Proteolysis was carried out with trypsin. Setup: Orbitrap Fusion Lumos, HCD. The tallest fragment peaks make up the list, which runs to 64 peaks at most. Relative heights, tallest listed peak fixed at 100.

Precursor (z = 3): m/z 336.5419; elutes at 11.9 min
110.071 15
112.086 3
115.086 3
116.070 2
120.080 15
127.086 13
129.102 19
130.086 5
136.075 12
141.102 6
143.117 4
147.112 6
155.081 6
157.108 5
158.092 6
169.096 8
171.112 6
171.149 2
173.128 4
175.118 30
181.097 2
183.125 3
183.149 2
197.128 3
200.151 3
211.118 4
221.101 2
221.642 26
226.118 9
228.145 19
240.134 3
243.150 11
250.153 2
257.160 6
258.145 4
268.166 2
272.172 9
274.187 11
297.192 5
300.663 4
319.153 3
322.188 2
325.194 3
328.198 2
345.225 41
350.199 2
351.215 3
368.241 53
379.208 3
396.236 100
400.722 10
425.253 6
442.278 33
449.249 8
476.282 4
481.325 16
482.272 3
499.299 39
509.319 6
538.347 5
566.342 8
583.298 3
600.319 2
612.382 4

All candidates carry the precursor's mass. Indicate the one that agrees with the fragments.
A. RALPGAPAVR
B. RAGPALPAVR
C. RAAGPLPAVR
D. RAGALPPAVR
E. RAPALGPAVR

Answer: E (RAPALGPAVR). How many b and y ions match? 8 for A, 7 for B, 7 for C, 7 for D and 13 for E.

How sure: secure
Peaks accounted for:
- 112.086: immonium R-NH3
- 127.086: int. GP-CO
- 141.102: int. AP-CO
- 143.117: int. LG-CO
- 155.081: int. GP
- 157.108: y1-H2O
- 158.092: y1-NH3
- 169.096: int. AP
- 171.112: int. LG
- 175.118: y1
- 200.151: a2
- 211.118: b2-NH3
- 221.642: y4 2+
- 226.118: int. GPA
- 228.145: b2
- 240.134: int. APA
- 250.153: y5 2+
- 257.160: y2-NH3
- 268.166: int. LGP
- 274.187: y2
- 325.194: b3
- 328.198: y3-NH3
- 345.225: y3
- 368.241: a4
- 379.208: b4-NH3
- 396.236: b4
- 425.253: y4-NH3
- 442.278: y4
- 481.325: a5
- 482.272: y5-NH3
- 499.299: y5
- 509.319: b5
- 538.347: a6
- 566.342: b6
- 612.382: y6